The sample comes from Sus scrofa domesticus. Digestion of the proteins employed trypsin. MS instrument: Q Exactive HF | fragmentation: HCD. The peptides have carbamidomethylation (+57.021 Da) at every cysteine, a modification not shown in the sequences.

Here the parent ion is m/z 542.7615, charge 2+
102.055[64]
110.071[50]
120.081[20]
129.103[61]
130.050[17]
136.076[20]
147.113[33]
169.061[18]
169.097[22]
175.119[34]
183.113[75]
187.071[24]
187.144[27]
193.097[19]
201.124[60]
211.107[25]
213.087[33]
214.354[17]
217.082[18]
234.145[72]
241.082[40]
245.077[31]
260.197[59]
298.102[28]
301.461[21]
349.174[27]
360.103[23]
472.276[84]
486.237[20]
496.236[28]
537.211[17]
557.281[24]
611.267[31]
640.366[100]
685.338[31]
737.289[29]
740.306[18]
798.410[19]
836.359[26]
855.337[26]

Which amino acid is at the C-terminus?
Lysine, i.e. K.

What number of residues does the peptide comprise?
10 amino acid residues.

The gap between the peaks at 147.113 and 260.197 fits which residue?
Gap of 113.084 observed, consistent with residue mass 113.084 for leucine or isoleucine (L/I).

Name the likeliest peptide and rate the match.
{"EGEEPAPDLK": "high"}

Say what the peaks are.
102.055 = a1; 129.103 = y1-H2O; 147.113 = y1; 169.061 = b2-H2O; 187.071 = b2; 260.197 = y2; 298.102 = b3-H2O; 472.276 = y4; 640.366 = y6
Probably mixed in: EVDEDFDSK, 2+, precursor 542.23. Ions: 234.145 = y2; 349.174 = y3; 496.236 = y4; 611.267 = y5; 740.306 = y6; 855.337 = y7